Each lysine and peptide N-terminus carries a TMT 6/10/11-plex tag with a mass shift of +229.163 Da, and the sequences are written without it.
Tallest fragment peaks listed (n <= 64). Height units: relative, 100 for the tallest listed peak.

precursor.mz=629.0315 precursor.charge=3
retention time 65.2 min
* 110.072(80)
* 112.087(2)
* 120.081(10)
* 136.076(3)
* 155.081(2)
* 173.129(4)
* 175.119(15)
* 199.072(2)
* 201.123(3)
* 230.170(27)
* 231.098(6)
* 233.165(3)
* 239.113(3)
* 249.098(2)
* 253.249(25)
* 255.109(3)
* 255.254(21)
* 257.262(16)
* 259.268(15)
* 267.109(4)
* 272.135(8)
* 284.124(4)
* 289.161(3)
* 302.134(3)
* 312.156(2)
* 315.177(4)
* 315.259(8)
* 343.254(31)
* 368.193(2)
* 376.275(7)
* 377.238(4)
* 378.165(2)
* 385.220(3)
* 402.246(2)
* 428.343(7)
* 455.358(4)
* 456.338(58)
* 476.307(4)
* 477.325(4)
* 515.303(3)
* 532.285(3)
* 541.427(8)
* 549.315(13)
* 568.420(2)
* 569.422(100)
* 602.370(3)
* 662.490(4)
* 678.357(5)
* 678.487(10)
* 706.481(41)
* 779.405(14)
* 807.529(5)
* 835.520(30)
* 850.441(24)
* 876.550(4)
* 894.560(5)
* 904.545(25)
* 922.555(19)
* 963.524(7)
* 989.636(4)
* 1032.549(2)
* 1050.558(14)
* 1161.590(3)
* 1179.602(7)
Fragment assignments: 569.422 b3 | 110.072 imm H | 456.338 b2 | 706.481 b4 | 343.254 b1 | 835.520 b5 | 230.170 tag ion | 904.545 b6-H2O | 850.441 y7 | 922.555 b6 | 175.119 y1 | 1050.558 y9 | 779.405 y6 | 549.315 y4 | 120.081 imm F | 678.487 a4 | 315.259 a1 | 541.427 a3 | 272.135 y2-NH3 | 963.524 y8 | 428.343 a2 | 1179.602 y10 | 231.098 int(TE) | 894.560 a6 | 678.357 y5 | 807.529 a5 | 173.129 int(SI-CO) | 267.109 int(HE) | 284.124 int(ATE-H2O) | 1161.590 y10-H2O | 532.285 y4-NH3 | 302.134 int(ATE) | 201.123 int(SI) | 385.220 y3-NH3 | 239.113 int(HE-CO) | 289.161 y2 | 378.165 int(TEF) | 112.087 imm R-NH3 | 249.098 int(HE-H2O) | 402.246 y3 | 1032.549 y9-H2O
Suggested sequence: LILHESIATEFLNR
ID confidence: 99%
Modifications: only the fixed ones
Calculated mass: 1884.0672 Da
Matched intensity: 81%
Bond coverage: 13 of 13
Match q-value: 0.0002
Protein match: Aminoaldehyde dehydrogenase 2, peroxisomal (AMADH2, Q93YB2)
Location: 300-313
Taxon: Pisum sativum
Order not fixed by the main ion series: none

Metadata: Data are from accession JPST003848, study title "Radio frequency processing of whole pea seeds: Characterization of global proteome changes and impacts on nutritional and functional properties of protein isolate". The sample was obtained from Lathyrus oleraceus subsp. oleraceus. The proteins had been digested by trypsin. Instrument: Q Exactive.